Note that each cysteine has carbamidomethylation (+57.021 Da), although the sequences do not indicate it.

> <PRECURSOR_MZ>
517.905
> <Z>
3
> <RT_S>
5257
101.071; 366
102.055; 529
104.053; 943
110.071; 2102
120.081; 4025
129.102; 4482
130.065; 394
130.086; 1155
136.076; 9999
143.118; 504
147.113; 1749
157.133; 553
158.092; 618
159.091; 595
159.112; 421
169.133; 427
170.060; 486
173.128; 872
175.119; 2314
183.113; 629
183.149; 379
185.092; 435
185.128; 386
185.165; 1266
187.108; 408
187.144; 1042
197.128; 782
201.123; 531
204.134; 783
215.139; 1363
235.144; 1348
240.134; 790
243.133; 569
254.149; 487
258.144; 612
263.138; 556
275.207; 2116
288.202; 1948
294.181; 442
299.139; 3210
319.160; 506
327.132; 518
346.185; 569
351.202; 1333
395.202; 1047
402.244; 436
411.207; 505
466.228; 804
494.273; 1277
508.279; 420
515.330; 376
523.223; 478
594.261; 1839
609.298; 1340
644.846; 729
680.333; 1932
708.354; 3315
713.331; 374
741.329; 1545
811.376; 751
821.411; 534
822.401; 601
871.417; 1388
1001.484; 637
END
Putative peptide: HEQGAAFMADVYGR (0.99)
Modifications: none | Formula: C67H98N20O21S | Share of listed intensity explained: 41% | Cleavages seen: 8 of 13 | Precursor neutral mass: 1550.693 Da | Residues the ladder does not order: H1-A5, Y12-G13
Peak annotations:
ion	m/z
imm. Q	101.071
imm. E	102.055
imm. M	104.053
imm. H	110.071
imm. F	120.081
imm. Y	136.076
y1-NH3	158.092
y1	175.119
y3	395.202
y4	494.273
b5	523.223
b6	594.261
y5	609.298
y6	680.333
a7	713.331
b7	741.329
y7	811.376

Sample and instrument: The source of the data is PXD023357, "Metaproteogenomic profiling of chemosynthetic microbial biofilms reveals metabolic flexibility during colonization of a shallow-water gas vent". Conditions of this sample: organism: microbial mat metagenome (Epsilon- and Gammaproteobacteria); material: filamentous microbial biofilm; setting: shallow-water marine gas vent, about 3 m depth; extract: total protein, Laemmli buffer and urea, in-gel trypsin digest; method: label-free nanoLC-MS/MS, C18, Q Exactive HF, data-dependent acquisition. Enzyme: trypsin.